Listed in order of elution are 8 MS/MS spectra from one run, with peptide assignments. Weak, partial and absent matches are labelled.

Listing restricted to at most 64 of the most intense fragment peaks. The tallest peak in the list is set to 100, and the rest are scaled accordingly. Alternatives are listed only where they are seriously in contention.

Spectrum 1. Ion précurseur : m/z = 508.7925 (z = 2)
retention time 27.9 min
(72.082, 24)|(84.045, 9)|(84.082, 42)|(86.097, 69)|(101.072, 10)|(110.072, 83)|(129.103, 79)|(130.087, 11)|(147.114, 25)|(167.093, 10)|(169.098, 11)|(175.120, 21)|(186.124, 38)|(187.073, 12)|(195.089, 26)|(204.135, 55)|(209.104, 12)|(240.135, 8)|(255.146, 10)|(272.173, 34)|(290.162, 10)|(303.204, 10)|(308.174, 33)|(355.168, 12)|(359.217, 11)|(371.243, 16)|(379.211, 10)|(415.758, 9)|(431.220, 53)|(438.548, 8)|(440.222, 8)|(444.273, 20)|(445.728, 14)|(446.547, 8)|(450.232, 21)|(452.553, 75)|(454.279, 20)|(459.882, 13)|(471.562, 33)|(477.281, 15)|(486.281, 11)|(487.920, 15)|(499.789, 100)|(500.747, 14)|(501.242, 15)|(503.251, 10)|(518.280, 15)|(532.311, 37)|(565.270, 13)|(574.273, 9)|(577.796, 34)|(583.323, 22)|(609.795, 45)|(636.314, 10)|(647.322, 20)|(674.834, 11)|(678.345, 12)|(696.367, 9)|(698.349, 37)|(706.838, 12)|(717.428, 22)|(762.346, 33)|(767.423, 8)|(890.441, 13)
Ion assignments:
mz,ion
499.789,parent-H2O²⁺
129.103,y1-H2O
86.097,Imm-L/I
204.135,y2
84.082,Imm-K-NH3
186.124,y2-H2O
532.311,y6
147.114,y1
72.082,Imm-V
717.428,y7
444.273,y9²⁺
187.073,b2
359.217,y7²⁺
130.087,y1-NH3
303.204,y3
415.758,y8²⁺
696.367,b7-H2O
84.045,Imm-E-H2O
Best candidate: EGIK(+57.02)GATVGK (confidence 75%)
Measured neutral mass: 1015.570 Da

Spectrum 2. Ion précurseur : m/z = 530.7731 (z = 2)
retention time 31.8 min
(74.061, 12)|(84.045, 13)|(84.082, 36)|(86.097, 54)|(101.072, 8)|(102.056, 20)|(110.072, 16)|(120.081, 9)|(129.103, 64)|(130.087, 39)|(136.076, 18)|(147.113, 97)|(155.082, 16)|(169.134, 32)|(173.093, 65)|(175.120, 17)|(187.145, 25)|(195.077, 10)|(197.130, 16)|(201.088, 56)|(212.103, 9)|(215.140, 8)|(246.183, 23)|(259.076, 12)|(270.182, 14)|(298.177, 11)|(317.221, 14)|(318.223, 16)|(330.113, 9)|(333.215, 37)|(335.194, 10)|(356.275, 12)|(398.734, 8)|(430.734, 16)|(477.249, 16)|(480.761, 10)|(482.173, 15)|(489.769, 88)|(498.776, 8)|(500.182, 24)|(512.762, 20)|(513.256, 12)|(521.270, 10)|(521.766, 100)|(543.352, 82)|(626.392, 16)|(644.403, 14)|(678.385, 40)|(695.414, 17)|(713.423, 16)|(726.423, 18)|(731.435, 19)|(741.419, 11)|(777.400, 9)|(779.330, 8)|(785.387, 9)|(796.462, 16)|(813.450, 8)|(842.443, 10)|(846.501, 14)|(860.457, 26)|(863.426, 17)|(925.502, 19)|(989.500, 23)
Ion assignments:
mz,ion
521.766,parent-H2O²⁺
147.113,y1
543.352,y5
173.093,a2
129.103,y1-H2O
201.088,b2
86.097,Imm-L/I
130.087,y1-NH3
333.215,y3
84.082,Imm-K-NH3
860.457,y8
500.182,b5-H2O
246.183,y2
989.500,y9
102.056,Imm-E
925.502,y9-CH4SO
695.414,y7-H2O
430.734,y8²⁺
713.423,y7
796.462,y8-CH4SO
626.392,y6-H2O
644.403,y6
84.045,Imm-E-H2O
74.061,Imm-T
298.177,internal PLS
842.443,y8-H2O
330.113,b3-H2O
398.734,y8-CH4SO²⁺
498.776,parent-CH4SO²⁺
Best candidate: AEM(+15.99)S(-18.01)TPLSVK (confidence 60%); else AEM(+15.99)ST(-18.01)PLSVK (confidence 30%)
From protein: Receptor-interacting serine/threonine-protein kinase 1 (RIPK1, Q13546)
Residues: 106-115
Measured neutral mass: 1059.532 Da

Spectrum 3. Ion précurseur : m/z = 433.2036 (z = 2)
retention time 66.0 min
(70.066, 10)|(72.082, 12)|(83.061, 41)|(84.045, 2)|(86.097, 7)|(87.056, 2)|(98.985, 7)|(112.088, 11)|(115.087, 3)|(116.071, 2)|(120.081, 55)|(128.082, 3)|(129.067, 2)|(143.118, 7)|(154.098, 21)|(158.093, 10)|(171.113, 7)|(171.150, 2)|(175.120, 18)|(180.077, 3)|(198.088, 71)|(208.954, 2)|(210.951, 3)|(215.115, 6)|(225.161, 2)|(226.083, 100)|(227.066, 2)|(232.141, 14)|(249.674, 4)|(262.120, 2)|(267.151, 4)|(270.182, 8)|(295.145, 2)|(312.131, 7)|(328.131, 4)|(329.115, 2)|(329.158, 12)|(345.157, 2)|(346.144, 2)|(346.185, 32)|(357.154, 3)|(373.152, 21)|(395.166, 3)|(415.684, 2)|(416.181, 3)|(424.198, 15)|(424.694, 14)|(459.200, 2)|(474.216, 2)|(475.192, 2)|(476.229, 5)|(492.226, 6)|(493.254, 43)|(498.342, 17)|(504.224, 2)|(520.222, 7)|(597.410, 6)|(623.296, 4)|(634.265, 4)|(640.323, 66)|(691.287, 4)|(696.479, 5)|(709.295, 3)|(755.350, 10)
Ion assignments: nothing assigned
Best candidate: no confident match
Measured neutral mass: 864.393 Da

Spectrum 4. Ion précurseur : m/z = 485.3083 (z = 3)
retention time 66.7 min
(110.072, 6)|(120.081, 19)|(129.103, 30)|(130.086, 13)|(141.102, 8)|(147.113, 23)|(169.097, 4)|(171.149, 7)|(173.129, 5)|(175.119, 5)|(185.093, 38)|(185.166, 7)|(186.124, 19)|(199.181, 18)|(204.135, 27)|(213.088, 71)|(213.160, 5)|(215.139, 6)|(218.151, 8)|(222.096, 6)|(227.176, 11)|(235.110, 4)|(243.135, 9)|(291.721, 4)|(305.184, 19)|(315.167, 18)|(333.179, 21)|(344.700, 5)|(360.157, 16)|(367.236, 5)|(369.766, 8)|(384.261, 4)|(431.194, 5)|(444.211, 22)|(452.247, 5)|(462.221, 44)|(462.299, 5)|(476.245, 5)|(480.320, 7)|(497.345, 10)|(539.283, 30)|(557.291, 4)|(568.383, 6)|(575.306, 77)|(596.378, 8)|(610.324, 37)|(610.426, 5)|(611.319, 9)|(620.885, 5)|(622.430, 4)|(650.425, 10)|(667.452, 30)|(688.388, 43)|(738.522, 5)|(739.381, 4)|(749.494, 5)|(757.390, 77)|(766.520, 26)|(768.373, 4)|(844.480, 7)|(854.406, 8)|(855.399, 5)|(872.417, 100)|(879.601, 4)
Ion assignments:
mz,ion
575.306,y5
462.221,y4
688.388,y6
129.103,y1-H2O
667.452,b6
204.135,y2
766.520,b7
147.113,y1
444.211,y4-H2O
333.179,y3
186.124,y2-H2O
315.167,y3-H2O
130.086,y1-NH3
650.425,b6-NH3
497.345,b4
480.320,b4-NH3
844.480,y8
171.149,a2
367.236,b3-NH3
344.700,y6²⁺
749.494,b7-NH3
610.426,b5
738.522,a7
557.291,y5-H2O
384.261,b3
879.601,b8
Best candidate: VVK(+57.02)LLGVIIEEGK (confidence 55%); else (+57.02)-VVKLLGVIIEEGK (confidence 15%)
Measured neutral mass: 1452.903 Da

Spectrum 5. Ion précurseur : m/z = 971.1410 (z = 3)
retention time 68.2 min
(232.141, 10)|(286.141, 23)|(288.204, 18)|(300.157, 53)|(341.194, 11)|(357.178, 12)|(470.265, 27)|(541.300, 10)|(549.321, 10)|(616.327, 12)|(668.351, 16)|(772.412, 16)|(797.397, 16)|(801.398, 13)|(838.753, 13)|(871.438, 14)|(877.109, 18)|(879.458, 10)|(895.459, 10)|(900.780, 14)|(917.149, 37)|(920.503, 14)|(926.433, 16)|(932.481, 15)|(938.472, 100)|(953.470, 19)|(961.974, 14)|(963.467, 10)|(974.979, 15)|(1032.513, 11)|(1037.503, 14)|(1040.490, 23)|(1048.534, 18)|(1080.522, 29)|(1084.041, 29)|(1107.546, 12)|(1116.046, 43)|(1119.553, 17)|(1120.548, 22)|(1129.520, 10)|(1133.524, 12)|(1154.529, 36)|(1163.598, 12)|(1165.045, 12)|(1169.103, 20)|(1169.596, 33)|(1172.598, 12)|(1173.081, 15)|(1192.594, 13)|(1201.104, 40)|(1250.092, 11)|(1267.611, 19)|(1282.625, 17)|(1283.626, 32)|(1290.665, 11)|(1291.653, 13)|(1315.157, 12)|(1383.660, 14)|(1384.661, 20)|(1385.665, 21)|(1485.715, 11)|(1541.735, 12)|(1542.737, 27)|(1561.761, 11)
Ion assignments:
mz,ion
938.472,parent-H3PO4³⁺
300.157,b3
1116.046,y18-H3PO4²⁺
1201.104,y20-H3PO4²⁺
1154.529,y9
1080.522,y17-H3PO4²⁺
470.265,b5
286.141,internal DLG
1040.490,y8
1267.611,y10
288.204,y2
926.433,y7
668.351,y5
797.397,y6
1172.598,y19-H3PO4²⁺
1315.157,y22-H3PO4²⁺
1163.598,b11
357.178,internal NEL
1165.045,y18²⁺
1250.092,y20²⁺
963.467,y15-H3PO4²⁺
1129.520,y17²⁺
879.458,b15²⁺
Best candidate: IADLGLASFKM(+15.99)WS(+79.97)KLNNEEHNELR (confidence 80%); else IADLGLASFKMW(+15.99)S(+79.97)KLNNEEHNELR (confidence 10%); else IADLGLAS(+79.97)FKM(+15.99)WSKLNNEEHNELR (confidence 5%)
From protein: Receptor-interacting serine/threonine-protein kinase 1 (RIPK1, Q13546)
Residues: 154-177
Measured neutral mass: 2910.401 Da

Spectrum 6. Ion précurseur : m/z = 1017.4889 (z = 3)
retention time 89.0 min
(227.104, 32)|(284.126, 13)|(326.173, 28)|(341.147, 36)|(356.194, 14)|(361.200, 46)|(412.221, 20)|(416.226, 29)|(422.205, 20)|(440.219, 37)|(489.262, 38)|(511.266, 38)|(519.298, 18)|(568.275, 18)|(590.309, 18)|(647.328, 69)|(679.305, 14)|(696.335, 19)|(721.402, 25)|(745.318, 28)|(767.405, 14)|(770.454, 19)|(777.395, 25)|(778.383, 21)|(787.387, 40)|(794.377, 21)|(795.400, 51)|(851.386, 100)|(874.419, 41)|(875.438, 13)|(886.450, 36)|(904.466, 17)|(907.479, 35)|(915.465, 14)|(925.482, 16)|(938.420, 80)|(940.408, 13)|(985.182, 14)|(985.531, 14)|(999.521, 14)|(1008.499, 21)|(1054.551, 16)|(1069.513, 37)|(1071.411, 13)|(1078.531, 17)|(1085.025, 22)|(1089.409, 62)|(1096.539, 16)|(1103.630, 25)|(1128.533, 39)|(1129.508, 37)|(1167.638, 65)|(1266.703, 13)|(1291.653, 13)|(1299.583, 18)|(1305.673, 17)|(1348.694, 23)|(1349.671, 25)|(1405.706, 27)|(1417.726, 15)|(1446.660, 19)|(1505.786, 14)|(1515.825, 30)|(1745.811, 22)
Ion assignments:
mz,ion
851.386,y7
938.420,y8
647.328,y5
1089.409,y9
795.400,b8
361.200,y2
874.419,y8-CH4SO
787.387,y7-CH4SO
1128.533,y19²⁺
511.266,internal PAGER
489.262,y3
440.219,b5
341.147,b4
227.104,internal PE
1515.825,b15
326.173,internal PEV
777.395,b8-H2O
1745.811,y14
794.377,y6
778.383,b8-NH3
412.221,a5
422.205,b5-H2O
696.335,b7
568.275,b6
590.309,y4
1305.673,b13
356.194,internal VQQ
679.305,b7-NH3
767.405,a8
875.438,b9-NH3
1071.411,y9-H2O
284.126,internal GPE
Best candidate: GGPEVQQVPAGERPLWFIC(+47.98)SGM(+15.99)GTQWR (confidence 90%)
Theoretical neutral mass: 3049.4175 Da
Matched intensity: 59%
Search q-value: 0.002
From protein: Fatty acid synthase (FASN, P49327)
Residues: 478-504
Measured neutral mass: 3049.445 Da

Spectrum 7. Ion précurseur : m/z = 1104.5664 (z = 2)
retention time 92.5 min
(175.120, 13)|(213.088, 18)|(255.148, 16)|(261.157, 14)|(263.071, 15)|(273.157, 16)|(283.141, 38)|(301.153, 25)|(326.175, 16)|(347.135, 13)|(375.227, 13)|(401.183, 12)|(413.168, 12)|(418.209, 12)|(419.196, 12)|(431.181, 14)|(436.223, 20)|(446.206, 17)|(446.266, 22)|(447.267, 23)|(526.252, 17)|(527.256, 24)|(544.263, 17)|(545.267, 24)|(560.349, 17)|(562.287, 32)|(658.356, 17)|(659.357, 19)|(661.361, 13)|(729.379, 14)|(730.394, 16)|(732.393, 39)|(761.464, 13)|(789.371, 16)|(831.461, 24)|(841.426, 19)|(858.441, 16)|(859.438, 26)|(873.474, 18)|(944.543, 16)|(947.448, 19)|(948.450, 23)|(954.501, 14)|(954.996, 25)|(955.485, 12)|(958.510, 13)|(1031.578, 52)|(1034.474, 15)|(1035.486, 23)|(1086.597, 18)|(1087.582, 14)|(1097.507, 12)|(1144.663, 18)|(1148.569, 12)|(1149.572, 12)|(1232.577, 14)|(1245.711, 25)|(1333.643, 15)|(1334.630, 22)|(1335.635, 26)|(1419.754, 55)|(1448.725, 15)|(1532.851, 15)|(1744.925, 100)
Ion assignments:
mz,ion
1744.925,y16
1419.754,y13
1031.578,y10
732.393,y7
283.141,b4-H2O
562.287,y5
301.153,b4
1245.711,y12
954.996,y17²⁺ isotope
831.461,y8
545.267,y5-NH3
1144.663,y11
213.088,internal PD
446.206,b5-H2O
944.543,y9
789.371,b8
273.157,a4
326.175,internal PDI
1532.851,y14
954.501,y17²⁺
261.157,y2
661.361,y6
Best candidate: GGSVYPDIC(+71.04)TISLVAVSDVNK (confidence 90%)
Theoretical neutral mass: 2207.1144 Da
Matched intensity: 47%
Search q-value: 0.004
From protein: Protein arginine N-methyltransferase 3 (PRMT3, O60678)
Residues: 355-375
Measured neutral mass: 2207.118 Da

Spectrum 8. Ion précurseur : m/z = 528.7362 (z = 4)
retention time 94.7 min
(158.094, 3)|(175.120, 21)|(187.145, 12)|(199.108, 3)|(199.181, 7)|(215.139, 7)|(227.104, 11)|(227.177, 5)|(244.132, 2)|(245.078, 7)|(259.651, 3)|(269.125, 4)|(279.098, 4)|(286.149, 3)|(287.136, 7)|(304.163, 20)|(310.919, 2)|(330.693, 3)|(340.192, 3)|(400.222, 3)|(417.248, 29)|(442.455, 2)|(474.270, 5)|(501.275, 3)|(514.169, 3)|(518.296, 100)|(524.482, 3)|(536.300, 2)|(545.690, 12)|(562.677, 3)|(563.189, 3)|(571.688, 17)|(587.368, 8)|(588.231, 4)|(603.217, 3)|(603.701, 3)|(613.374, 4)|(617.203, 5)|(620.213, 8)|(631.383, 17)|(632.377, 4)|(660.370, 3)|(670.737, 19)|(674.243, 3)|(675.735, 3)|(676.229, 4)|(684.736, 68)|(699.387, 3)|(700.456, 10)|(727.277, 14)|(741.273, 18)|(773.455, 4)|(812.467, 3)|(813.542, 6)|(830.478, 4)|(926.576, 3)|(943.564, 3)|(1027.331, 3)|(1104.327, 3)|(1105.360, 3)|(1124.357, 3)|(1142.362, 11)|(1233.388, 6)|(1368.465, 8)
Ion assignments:
mz,ion
518.296,y4
417.248,y3
175.120,y1
304.163,y2
631.383,y5
187.145,internal IT-CO
1142.362,b9
227.104,internal PE
1368.465,b11
199.181,internal II-CO
215.139,internal IT
287.136,y2-NH3
227.177,internal II
279.098,b2
613.374,y5-H2O
400.222,y3-NH3
286.149,y2-H2O
501.275,y4-NH3
1124.357,b9-H2O
199.108,internal PE-CO
1027.331,b8
259.651,y4²⁺
524.482,parent-NH3⁴⁺
158.094,y1-NH3
Best candidate: YDFGIYDDDPEIITLER with a calcium ion in place of two protons (+37.947 Da); the site is not settled (confidence 90%)
From protein: DnaJ homolog subfamily C member 10 (DNAJC10, Q8IXB1)
Residues: 120-136
Measured neutral mass: 2110.916 Da

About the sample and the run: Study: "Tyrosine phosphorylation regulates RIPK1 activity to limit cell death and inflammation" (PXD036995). The sample was taken from Homo sapiens. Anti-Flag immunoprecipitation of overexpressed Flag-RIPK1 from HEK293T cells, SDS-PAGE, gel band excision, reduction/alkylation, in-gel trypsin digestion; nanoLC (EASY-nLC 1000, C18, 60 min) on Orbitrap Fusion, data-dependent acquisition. Sample conditions: strain: HEK293T; material: cells; genotype: overexpression of Flag-tagged human RIPK1; treatment: anti-Flag pull-down of Flag-RIPK1; extract: anti-Flag immunoprecipitate, in-gel tryptic digest. Digested with trypsin. The spectra come from Orbitrap Fusion, and fragmentation was by HCD.